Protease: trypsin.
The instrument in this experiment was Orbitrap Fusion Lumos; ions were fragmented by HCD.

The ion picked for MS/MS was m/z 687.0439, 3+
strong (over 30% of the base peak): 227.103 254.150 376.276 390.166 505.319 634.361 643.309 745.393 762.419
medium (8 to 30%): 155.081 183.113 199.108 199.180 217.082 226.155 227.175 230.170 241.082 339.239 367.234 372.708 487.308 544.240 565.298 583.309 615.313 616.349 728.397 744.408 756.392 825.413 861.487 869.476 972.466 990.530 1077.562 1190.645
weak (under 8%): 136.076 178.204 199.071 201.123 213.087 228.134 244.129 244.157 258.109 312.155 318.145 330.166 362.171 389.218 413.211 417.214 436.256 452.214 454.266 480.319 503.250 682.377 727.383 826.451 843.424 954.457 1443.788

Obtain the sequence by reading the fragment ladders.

A neutral mass of 2058.110 Da follows from the precursor at m/z 687.0439 with charge 3+.

We read the y series from the C-terminus, starting from water plus a proton (19.018):
y1 376.276: +357.258 = K(+229.16)
y2 505.319: +129.043 = E
y3 634.361: +129.042 = E
y4 762.419: +128.058 = Q
y5 861.487: +99.068 = V
y6 990.530: +129.043 = E
y7 1077.562: +87.032 = S
y8 1190.645: +113.083 = L/I
y ion 1443.788: +253.143 = a gap that fits P + R (order open)
What is left from the last y ion to MH+: 615.33 = an unassigned stretch

Reading from the N-terminal end, the b series starts at a proton (1.007):
b2 227.175: +226.168 = a mass that would fit L/I + L/I
b ion 869.476: +642.301 = an unassigned stretch

Given the precursor mass, the b ion at 227.175 and the y ion at 1443.788 break bonds that are 389.16 apart: an unassigned stretch

These singly charged ions give only part of the sequence: (226.168 Da)(389.16 Da)(253.143 Da)LSEVQEEK[+229.1629]. Leu and Ile weigh the same, so both are written L.

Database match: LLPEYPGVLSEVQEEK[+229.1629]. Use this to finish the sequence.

The gap of 226.168 is LL, calculated 226.168.
The gap of 389.16 is PEY, calculated 389.159.
The gap of 253.143 is PGV, calculated 253.143.
Calculated mass 2058.109 Da; observed 2058.110 Da.

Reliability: confident, 99%
Annotated peaks:
y3 634.361
y2 505.319
y4 762.419
y1 376.276
int. PEYPGV 643.309
y4-NH3 745.393
int. PE 227.103
int. PEY 390.166
int. PGV 254.150
y5 861.487
a2 199.180
y7 1077.562
whole tag 230.170
int. PGVL 367.234
y4-H2O^2 372.708
int. PEYPG 544.240
y4-H2O 744.408
y3-H2O 616.349
y2-H2O 487.308
int. PE-CO 199.108
int. PG 155.081
y8 1190.645
int. PGVLSE 583.309
int. SE 217.082
int. LS-H2O 183.113
y6 990.530
b2 227.175
b8 869.476
int. VQ 228.134
int. LSE-H2O 312.155
int. SE-H2O 199.071
int. PGVLS 454.266
y11 1443.788
int. LPEY 503.250
int. LS 201.123
y2-H2O^2 244.157
int. QE 258.109
int. YPGV 417.214
Y immonium 136.076
int. LSE 330.166
int. YPG 318.145